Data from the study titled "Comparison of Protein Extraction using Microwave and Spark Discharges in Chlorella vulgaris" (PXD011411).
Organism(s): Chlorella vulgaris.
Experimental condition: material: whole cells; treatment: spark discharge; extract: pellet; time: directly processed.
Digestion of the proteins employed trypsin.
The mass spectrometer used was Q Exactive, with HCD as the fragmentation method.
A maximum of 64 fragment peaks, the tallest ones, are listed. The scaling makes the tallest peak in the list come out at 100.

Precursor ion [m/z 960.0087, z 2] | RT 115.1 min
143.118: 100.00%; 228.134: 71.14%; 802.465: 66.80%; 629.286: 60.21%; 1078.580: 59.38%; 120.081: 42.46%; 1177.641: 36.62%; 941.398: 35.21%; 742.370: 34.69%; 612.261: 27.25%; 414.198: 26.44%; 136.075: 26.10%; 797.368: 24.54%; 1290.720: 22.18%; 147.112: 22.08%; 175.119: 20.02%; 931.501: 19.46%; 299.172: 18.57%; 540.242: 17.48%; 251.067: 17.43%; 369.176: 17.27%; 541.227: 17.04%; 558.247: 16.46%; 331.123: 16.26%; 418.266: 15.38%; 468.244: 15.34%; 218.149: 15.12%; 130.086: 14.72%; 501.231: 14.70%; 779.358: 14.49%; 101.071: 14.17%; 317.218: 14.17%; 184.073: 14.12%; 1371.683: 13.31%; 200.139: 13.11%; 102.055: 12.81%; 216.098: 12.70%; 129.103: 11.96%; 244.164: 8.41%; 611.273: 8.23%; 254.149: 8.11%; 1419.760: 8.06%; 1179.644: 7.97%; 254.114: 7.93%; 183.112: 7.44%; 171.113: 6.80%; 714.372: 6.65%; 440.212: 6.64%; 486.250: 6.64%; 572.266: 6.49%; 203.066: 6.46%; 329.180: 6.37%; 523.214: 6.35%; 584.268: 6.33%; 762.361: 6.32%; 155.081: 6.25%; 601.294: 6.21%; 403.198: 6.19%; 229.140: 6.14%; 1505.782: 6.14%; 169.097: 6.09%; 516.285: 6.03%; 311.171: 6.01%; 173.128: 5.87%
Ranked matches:
1. [+57.0215]-LGADSGALVFEPSSLTVAK (85%)
Molecular formula: C85H139N21O29; Theoretical neutral mass: 1918.0048 Da; Precursor mass error: -1.0 ppm; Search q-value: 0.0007; Source protein: Plastocyanin (D9Q98_004717, A0A9D4YXS7); Observed mass: 1918.003 Da; Residues the ladder does not order: P12-L15
Peaks accounted for: y_1 (147.112); y_2 (218.149); y_3 (317.218); y_4 (418.266); y_8 (802.465); y_9 (931.501); y_10 (1078.580); y_11 (1177.641); y_12 (1290.720); b_1 (171.113); b_2 (228.134); b_3 (299.172); b_4 (414.198); b_5 (501.231); b_6 (558.247); b_7 (629.286); b_8 (742.370); y_1-H2O (129.103); y_1-NH3 (130.086); b_6-H2O (540.242); b_7-H2O (611.273); a_1 (143.118); a_2 (200.139); a_7 (601.294); a_8 (714.372); int DS (203.066); int SGA (216.098); int SGAL (329.180); int GADS (331.123); imm(E) (102.055); imm(F) (120.081); b_2+i (229.140)